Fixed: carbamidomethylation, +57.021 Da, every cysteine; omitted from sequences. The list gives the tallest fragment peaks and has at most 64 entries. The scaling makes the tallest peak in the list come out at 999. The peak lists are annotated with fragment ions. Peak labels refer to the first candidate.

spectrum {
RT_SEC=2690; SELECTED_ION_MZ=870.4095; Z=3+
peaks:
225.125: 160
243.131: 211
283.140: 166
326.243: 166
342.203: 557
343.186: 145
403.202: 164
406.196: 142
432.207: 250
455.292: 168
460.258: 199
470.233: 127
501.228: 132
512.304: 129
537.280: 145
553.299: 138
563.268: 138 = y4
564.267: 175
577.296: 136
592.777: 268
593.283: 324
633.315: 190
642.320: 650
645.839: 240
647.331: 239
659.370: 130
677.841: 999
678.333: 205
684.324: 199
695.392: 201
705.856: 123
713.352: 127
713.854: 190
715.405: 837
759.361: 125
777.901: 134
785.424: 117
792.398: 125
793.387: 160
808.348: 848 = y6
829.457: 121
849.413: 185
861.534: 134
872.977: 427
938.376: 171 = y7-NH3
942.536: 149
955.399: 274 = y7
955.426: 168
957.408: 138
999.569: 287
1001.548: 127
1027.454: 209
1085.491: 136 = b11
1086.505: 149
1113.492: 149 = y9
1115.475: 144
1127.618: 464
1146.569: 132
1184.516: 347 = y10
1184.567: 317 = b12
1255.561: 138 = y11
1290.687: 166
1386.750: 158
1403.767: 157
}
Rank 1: TPPLNMTGSGEVVAAASAFNMMQER (prob. 0.90)
Modifications: none | Elemental formula: C109H177N31O37S3 | Mass error: -0.7 ppm | Matched intensity: 17% | Protein match: histidine kinase (CCNA_01239, A0A0H3C621) | Organism: Caulobacter vibrioides | Precursor neutral mass: 2608.207 Da

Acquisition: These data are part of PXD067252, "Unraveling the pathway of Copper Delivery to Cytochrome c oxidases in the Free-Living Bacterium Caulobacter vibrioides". The sample was prepared from Caulobacter vibrioides NA1000. Recorded for this sample: strain: NA1000; material: whole cells. Proteins were digested with trypsin. Recorded on timsTOF Pro.